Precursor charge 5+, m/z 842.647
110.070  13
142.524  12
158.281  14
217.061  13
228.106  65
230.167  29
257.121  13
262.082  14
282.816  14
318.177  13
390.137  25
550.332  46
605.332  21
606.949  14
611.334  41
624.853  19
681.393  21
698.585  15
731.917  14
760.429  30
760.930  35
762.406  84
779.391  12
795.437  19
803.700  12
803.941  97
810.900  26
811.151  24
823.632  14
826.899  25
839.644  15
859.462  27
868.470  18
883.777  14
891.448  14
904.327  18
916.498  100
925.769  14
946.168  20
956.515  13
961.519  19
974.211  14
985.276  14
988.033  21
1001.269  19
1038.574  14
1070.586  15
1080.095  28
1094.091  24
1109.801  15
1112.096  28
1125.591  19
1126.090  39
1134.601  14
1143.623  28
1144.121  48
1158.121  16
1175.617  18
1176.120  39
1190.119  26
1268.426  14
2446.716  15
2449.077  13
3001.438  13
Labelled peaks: 550.332 -> y3, 762.406 -> y5, 891.448 -> y6, 624.853 -> y7++, 681.393 -> y8++, 731.917 -> y9++, 760.429 -> y10++, 803.941 -> y11++, 916.498 -> y13++, 611.334 -> y13+++, 262.082 -> b2, 390.137 -> b3, 1125.591 -> b20++, 795.437 -> y11-NH3++, 859.462 -> y12-NH3++, 230.167 -> intact tag, 760.930 -> y10++ 13C, 1126.090 -> b20++ 13C
Peptide: M[+15.9949]NQLLSRTPALSPQRPLTTQQPQSGTLK[+229.1629]EPDSSK[+229.1629]
Probability correct: 90%
Mods: oxidation on M1, a TMT 6/10/11-plex tag on K28 and a TMT 6/10/11-plex tag on K34; Calculated mass: 4208.2629 Da; Backbone bonds with an ion: 12 of 33; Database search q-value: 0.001; Measured neutral mass: 4208.199 Da

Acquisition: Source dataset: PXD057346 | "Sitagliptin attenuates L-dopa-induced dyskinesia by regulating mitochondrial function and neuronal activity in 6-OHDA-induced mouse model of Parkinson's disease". Origin (species): Mus musculus. Conditions of this sample: run type: fraction series; material: striatum; mixed conditions: vehicle + L-dopa and sitagliptin + L-dopa; fraction: fraction 11. Digest: trypsin. Measured on Orbitrap Exploris 240 (HCD).